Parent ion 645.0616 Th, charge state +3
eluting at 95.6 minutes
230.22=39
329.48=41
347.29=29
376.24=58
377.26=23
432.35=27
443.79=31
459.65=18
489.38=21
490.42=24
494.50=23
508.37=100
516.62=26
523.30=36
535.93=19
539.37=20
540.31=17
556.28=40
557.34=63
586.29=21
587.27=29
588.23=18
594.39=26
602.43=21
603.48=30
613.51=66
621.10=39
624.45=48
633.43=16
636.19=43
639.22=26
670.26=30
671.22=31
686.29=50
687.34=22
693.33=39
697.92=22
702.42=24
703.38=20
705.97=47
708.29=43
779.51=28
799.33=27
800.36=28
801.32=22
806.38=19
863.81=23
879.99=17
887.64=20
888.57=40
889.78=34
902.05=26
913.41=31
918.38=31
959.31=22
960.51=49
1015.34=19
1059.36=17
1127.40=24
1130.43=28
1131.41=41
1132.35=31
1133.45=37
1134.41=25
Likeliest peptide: [TMT6plex]-K[TMT6plex]AVEEPLNAFK[TMT6plex], firm, 99%
Modified residues: a TMT 6/10/11-plex tag on the N-terminus, a TMT 6/10/11-plex tag on K1 and a TMT 6/10/11-plex tag on K11; Formula: C81[13C]12H152N17[15N]3O23; Monoisotopic mass: 1932.1653 Da; Matched intensity: 31%; Bonds covered: 8 of 10; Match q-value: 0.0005; Source protein: Leukocyte surface antigen CD47 (CD47, Q08722); Protein's organism: Homo sapiens
Fragment ions: y1 376.24, b4(2+) 443.79, y6(2+) 459.65, b5(2+) 508.37, y2 523.30, b6(2+) 557.34, b1 587.27, y3 594.39, b7(2+) 613.51, prec-H2O(3+) 639.22, b8(2+) 670.26, b9(2+) 705.97, y4 708.29, b10(2+) 779.51, y6 918.38

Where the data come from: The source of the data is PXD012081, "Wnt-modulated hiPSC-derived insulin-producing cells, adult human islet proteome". The sample comes from Homo sapiens. Experimental condition: run type: fraction series; material: hiPSC-derived pancreatic endocrine cells and adult pancreatic islets (mixed in TMT pool); extract: basic pH reversed-phase peptide fraction. The sample was digested using trypsin. Fragmentation by CID; spectra measured on Orbitrap Fusion. MS2 resolution: low (0.5 m/z tolerance).